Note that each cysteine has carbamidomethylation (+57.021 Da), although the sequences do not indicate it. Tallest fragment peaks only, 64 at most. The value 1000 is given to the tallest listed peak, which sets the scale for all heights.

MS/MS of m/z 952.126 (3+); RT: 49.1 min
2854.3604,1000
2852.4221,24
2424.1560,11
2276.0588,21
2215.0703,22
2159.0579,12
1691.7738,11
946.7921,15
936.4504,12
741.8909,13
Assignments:
m/z 2854.3604: precursor
m/z 2215.0703: y21
m/z 2276.0588: b22
m/z 936.4504: y8
m/z 1691.7738: b17
Plausible peptides:
#1 ICASHAGLTLGEDGATHQVLEDIGMMK, uncertain
Measured neutral mass: 2853.356 Da

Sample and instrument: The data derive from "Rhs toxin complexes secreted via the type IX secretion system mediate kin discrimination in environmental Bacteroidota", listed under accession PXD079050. Taxonomy: Chryseobacterium nematophagum. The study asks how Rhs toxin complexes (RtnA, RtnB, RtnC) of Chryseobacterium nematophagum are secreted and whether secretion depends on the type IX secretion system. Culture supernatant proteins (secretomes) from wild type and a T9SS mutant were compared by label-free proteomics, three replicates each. Conditions of this sample: material: culture supernatant (secreted proteins); genotype: wild type; time: overnight culture; extract: TCA precipitation. Digestion: trypsin. Analysis was carried out on timsTOF HT.